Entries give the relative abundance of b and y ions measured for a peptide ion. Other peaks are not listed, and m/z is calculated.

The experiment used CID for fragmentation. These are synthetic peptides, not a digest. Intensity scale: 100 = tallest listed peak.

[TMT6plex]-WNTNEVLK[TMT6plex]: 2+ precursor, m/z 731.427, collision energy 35
[
(376.276 100) (y1)
(1046.604 98) (y7)
(874.426 81) (b5)
(489.360 80) (y2)
(588.428 78) (y3)
(1086.578 74) (b7)
(973.494 70) (b6)
(416.250 58) (b1)
(530.292 43) (b2)
(831.514 40) (y5)
(932.561 39) (y6)
(631.340 28) (b3)
(745.383 24) (b4)
(359.239 5) (y4^2)
(523.806 1) (y7^2)
]

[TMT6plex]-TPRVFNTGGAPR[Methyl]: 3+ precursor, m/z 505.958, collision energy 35
[
(615.843 100) (b10^2)
(471.267 70) (y5)
(593.328 64) (y11^2)
(580.325 52) (b9^2)
(572.315 41) (y6)
(472.779 37) (b6^2)
(292.690 27) (b3^2)
(686.358 27) (y7)
(414.246 22) (y4)
(664.370 21) (b11^2)
(331.218 19) (b1)
(415.758 13) (b5^2)
(286.187 11) (y2)
(189.135 10) (y1)
(833.426 9) (y8)
(523.303 7) (b7^2)
(932.495 7) (y9)
(551.814 6) (b8^2)
(584.372 6) (b3)
(357.224 4) (y3)
(466.751 4) (y9^2)
(544.802 4) (y10^2)
(1230.679 4) (b10)
(342.224 3) (b4^2)
(830.509 3) (b5)
(343.683 2) (y7^2)
(428.271 2) (b2)
(683.440 2) (b4)
(1159.642 2) (b9)
]

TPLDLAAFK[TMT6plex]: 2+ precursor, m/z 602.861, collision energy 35
[
(523.344 100) (y2)
(376.276 86) (y1)
(665.418 68) (y4)
(682.377 43) (b7)
(540.303 33) (b5)
(829.445 28) (b8)
(427.219 22) (b4)
(778.502 22) (y5)
(893.529 20) (y6)
(552.337 13) (y8^2)
(611.340 13) (b6)
(447.268 9) (y6^2)
(312.192 5) (b3)
(1006.613 5) (y7)
(503.810 4) (y7^2)
(199.108 1) (b2)
]

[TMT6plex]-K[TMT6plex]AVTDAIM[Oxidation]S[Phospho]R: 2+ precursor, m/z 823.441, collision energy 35
[
(973.608 100) (b5)
(673.274 48) (y5)
(757.534 16) (b3)
(587.428 13) (b1)
(658.465 11) (b2)
(1157.729 11) (b7)
(788.301 9) (y6)
(736.385 6) (b9^2)
(652.886 5) (b8^2)
(1044.645 5) (b6)
(1059.454 5) (y9)
(489.153 4) (y3)
(530.231 4) (y9^2)
(602.237 4) (y4)
(858.581 4) (b4)
(889.349 4) (y7)
(1304.765 4) (b8)
(494.712 3) (y8^2)
(988.417 3) (y8)
(1471.763 3) (b9)
(342.117 2) (y2)
(487.308 2) (b5^2)
(522.826 2) (b6^2)
(579.368 2) (b7^2)
]

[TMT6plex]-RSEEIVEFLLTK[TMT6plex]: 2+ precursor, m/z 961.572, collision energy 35
[
(943.541 100) (b6)
(850.560 84) (y5)
(1072.584 75) (b7)
(376.276 72) (y1)
(731.389 60) (b4)
(590.407 58) (y3)
(1191.755 51) (y8)
(477.323 48) (y2)
(1445.820 44) (b10)
(979.603 41) (y6)
(1320.798 39) (y9)
(703.492 38) (y4)
(1536.872 34) (y11)
(1332.736 33) (b9)
(602.346 31) (b3)
(1546.868 29) (b11)
(723.414 28) (b10^2)
(1219.652 24) (b8)
(666.872 22) (b9^2)
(773.938 22) (b11^2)
(844.473 22) (b5)
(1449.840 18) (y10)
(386.271 17) (b1)
(1078.671 17) (y7)
(473.303 16) (b2)
(610.330 14) (b8^2)
(490.305 11) (y6^2)
(536.795 8) (b7^2)
(596.381 6) (y8^2)
(768.940 5) (y11^2)
(725.424 3) (y10^2)
(472.274 1) (b6^2)
]

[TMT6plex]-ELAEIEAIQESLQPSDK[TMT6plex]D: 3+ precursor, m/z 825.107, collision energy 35
[
(790.414 100) (y5)
(1098.624 24) (b8)
(918.473 14) (y6)
(985.540 9) (b7)
(785.461 8) (b5)
(901.473 7) (y14^2)
(914.503 6) (b6)
(744.891 5) (y11^2)
(693.362 4) (y4)
(672.377 3) (b4)
(1031.557 3) (y7)
(1226.683 3) (b9)
(459.740 2) (y6^2)
(491.303 2) (y2)
(624.319 2) (y9^2)
(1118.589 2) (y8)
(1247.632 2) (y9)
(1355.726 2) (b10)
(395.711 1) (y5^2)
(606.330 1) (y3)
(688.349 1) (y10^2)
(965.994 1) (y15^2)
(1001.513 1) (y16^2)
(1555.842 1) (b12)
]

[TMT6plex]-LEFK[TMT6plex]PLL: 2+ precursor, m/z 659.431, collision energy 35
[
(488.815 100) (b4^2)
(593.884 88) (b6^2)
(846.565 37) (y5)
(472.297 36) (b2)
(975.608 36) (y6)
(343.254 31) (b1)
(537.342 18) (b5^2)
(976.623 18) (b4)
(699.497 16) (y4)
(619.365 14) (b3)
(342.239 6) (y3)
(1073.676 4) (b5)
]

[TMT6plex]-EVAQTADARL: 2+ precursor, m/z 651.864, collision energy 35
[
(944.489 100) (b7)
(359.213 89) (b1)
(586.317 10) (b9^2)
(458.281 9) (b2)
(529.318 8) (b3)
(657.377 8) (b4)
(845.448 7) (y8)
(758.425 6) (b5)
(829.462 5) (b6)
(1015.526 3) (b8)
(774.410 2) (y7)
(288.203 1) (y2)
(474.267 1) (y4)
(545.304 1) (y5)
]

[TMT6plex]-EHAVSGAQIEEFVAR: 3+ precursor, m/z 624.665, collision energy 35
[
(505.267 100) (b8^2)
(750.378 89) (y6)
(561.809 74) (b9^2)
(863.462 52) (y7)
(441.238 29) (b7^2)
(496.272 25) (b2)
(666.377 24) (b4)
(764.386 23) (b12^2)
(492.293 21) (y4)
(813.920 20) (b13^2)
(333.692 19) (b4^2)
(405.719 19) (b6^2)
(567.309 17) (b3)
(991.521 17) (y8)
(690.852 16) (b11^2)
(881.468 15) (b7)
(377.208 13) (b5^2)
(284.158 12) (b3^2)
(849.438 11) (b14^2)
(1206.611 9) (y11)
(345.224 8) (y3)
(603.809 8) (y11^2)
(246.156 7) (y2)
(753.409 7) (b5)
(1119.579 6) (y10)
(248.639 5) (b2^2)
(432.235 5) (y7^2)
(1009.526 5) (b8)
(810.431 4) (b6)
(359.213 3) (b1)
(653.344 3) (y12^2)
(1062.558 3) (y9)
(531.783 1) (y9^2)
(688.862 1) (y13^2)
(1122.610 1) (b9)
]

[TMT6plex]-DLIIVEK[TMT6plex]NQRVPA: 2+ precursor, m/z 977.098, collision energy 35
[
(834.514 100) (b10^2)
(884.048 96) (b11^2)
(805.004 52) (y12^2)
(684.379 30) (y6)
(571.365 29) (b3)
(912.560 26) (b6)
(1269.748 26) (y9)
(1382.832 25) (y10)
(1041.637 22) (y7)
(748.462 21) (y11^2)
(345.197 20) (b1)
(1170.679 19) (y8)
(932.575 18) (b12^2)
(458.281 17) (b2)
(1383.861 14) (b8)
(783.518 12) (b5)
(756.464 9) (b9^2)
(1609.000 9) (y12)
(1495.916 8) (y11)
(692.434 5) (b8^2)
(521.322 4) (y7^2)
(570.336 4) (y5)
(1511.920 4) (b9)
(442.277 3) (y4)
(585.843 2) (y8^2)
(635.413 2) (b7^2)
(1767.089 1) (b11)
]

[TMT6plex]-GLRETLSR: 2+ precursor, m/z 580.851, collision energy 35
[
(493.795 100) (b7^2)
(476.283 88) (y4)
(986.583 81) (b7)
(685.419 56) (b4)
(556.377 44) (b3)
(175.119 25) (y1)
(605.325 25) (y5)
(450.279 19) (b6^2)
(287.192 12) (b1)
(375.235 12) (y3)
(400.276 12) (b2)
(899.551 12) (b6)
(262.151 6) (y2)
]

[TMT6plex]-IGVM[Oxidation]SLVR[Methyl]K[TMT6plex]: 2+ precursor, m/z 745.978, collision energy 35
[
(376.276 100) (y1)
(499.344 73) (b3)
(1148.702 67) (y8)
(343.254 64) (b1)
(845.577 45) (y5)
(1115.681 37) (b8)
(400.276 36) (b2)
(846.496 34) (b6)
(945.564 30) (b7)
(992.612 30) (y6)
(546.393 29) (y2)
(646.380 28) (b4)
(558.344 21) (b8^2)
(645.461 19) (y3)
(758.545 13) (y4)
(423.292 10) (y5^2)
(1091.681 9) (y7)
(574.855 8) (y8^2)
(379.776 6) (y4^2)
(733.412 6) (b5)
(496.810 2) (y6^2)
]

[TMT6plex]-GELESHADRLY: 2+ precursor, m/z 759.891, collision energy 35
[
(612.812 100) (b9^2)
(1068.516 94) (b8)
(451.266 72) (y3)
(658.361 58) (b4)
(861.421 51) (y7)
(669.354 33) (b10^2)
(416.234 29) (b2)
(745.393 27) (b5)
(1103.548 22) (y9)
(534.762 16) (b8^2)
(529.318 15) (b3)
(637.330 15) (y5)
(882.452 15) (b6)
(990.464 13) (y8)
(953.489 10) (b7)
(441.730 9) (b6^2)
(774.389 9) (y6)
(477.248 7) (b7^2)
(566.293 6) (y4)
(1232.591 4) (y10)
(287.192 3) (b1)
(616.799 3) (y10^2)
(387.698 1) (y6^2)
(552.278 1) (y9^2)
]